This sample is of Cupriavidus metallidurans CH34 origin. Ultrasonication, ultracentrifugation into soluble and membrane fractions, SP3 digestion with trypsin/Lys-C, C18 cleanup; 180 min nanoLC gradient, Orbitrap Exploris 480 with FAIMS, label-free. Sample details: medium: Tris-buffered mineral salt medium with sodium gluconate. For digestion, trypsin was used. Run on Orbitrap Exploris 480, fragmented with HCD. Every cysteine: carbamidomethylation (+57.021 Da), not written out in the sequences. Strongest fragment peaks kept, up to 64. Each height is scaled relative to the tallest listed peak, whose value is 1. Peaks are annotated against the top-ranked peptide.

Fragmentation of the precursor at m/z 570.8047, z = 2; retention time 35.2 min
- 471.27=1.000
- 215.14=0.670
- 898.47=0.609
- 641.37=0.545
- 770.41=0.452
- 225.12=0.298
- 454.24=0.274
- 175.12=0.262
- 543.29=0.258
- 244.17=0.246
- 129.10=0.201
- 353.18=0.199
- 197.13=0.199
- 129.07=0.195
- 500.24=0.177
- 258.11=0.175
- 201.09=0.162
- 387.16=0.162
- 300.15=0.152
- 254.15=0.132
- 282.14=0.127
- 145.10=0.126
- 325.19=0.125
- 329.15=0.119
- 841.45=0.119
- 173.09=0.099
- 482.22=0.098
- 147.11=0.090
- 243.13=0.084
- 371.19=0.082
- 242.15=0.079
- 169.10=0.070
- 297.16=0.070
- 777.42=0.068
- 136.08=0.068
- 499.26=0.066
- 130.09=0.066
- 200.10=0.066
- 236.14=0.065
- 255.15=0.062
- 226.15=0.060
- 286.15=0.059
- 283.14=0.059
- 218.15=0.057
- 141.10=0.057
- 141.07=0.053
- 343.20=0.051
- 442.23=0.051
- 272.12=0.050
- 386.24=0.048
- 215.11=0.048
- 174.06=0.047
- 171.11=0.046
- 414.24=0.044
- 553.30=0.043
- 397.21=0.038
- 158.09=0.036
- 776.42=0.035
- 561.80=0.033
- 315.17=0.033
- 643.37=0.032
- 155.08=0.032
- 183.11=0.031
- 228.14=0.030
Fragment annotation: y1 +R at 175.12; y4 +PAQ at 471.27; y6 +AV at 641.37; y7 +E at 770.41; y8 +A at 841.45; y9 +G at 898.47; b2 +EL at 243.13; b3 +G at 300.15; b4 +A at 371.19; y1-17 at 158.09; y2-17 at 286.15; y4-17 at 454.24; y5-17 at 553.30; b2-18 at 225.12; b3-18 at 282.14; b4-18 at 353.18; b5-18 at 482.22; a2 at 215.14; a4 at 343.20; prec-18^2 at 561.80; int GA at 129.07; int PA-28 at 141.10; int PA at 169.10; int LG at 171.11; int AE-28 at 173.09; int VP at 197.13; int AQ at 200.10; int AE at 201.09; int LGA at 242.15; int GAE at 258.11; int AEA at 272.12; int PAQ at 297.16; int GAEA at 329.15; int EAVP at 397.21
Top hit: ELGAEAVPAQR, 99%
PTMs: none
Chemical formula: C48H81N15O17
Precursor mass error: +1.2 ppm
Bond coverage: 6 of 10
Peptide ends: one end was not made by the enzyme
Residues the ladder does not order: E1-L2, A6-V7, P8-Q10